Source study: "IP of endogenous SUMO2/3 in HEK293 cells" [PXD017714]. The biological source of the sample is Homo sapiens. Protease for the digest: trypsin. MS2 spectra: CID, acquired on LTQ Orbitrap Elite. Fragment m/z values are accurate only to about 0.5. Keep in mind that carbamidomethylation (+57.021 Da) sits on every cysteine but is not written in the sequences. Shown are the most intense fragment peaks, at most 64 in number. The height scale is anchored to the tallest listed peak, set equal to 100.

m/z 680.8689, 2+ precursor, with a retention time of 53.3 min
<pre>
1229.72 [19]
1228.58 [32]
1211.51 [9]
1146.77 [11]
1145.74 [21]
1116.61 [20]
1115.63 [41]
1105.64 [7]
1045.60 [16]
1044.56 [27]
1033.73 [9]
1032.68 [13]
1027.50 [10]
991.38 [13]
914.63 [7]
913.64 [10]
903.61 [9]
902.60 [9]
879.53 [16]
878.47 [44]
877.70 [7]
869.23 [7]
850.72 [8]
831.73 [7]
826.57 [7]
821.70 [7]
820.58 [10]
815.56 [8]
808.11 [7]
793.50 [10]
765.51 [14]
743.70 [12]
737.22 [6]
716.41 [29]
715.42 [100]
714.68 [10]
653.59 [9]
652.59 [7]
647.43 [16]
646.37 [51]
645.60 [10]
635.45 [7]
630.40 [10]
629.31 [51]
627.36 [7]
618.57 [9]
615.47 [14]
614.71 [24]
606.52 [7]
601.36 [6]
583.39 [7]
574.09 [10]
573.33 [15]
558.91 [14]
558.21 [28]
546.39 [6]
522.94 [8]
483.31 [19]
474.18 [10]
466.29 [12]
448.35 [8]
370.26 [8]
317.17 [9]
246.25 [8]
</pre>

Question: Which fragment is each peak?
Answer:
| m/z | ion |
|---|---|
| 246.25 | y2 |
| 317.17 | y3 |
| 448.35 | y4 |
| 715.42 | y7 |
| 878.47 | y8 |
| 1105.64 | y10 |
| 370.26 | b4 |
| 483.31 | b5 |
| 646.37 | b6 |
| 913.64 | b9 |
| 1044.56 | b10 |
| 1115.63 | b11 |
| 1228.58 | b12 |
| 466.29 | b5-NH3 |
| 629.31 | b6-NH3 |
| 1027.50 | b10-NH3 |
| 630.40 | b6-NH3 iso1 |
| 647.43 | b6 iso1 |
| 716.41 | y7 iso1 |
| 879.53 | y8 iso1 |
| 914.63 | b9 iso1 |
| 1045.60 | b10 iso1 |
| 1116.61 | b11 iso1 |
| 1229.72 | b12 iso1 |

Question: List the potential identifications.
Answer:
  AIANLYGPLMALN (0.98)

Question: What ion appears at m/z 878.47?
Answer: Ion: y8. m/z: 878.47. Corresponds to the last 8 residues (YGPLMALN), charge 1+.

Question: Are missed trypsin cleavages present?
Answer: No missed sites.

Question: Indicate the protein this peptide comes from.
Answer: Ran GTPase-activating protein 1 (RANGAP1, P46060), residues 531 to 543.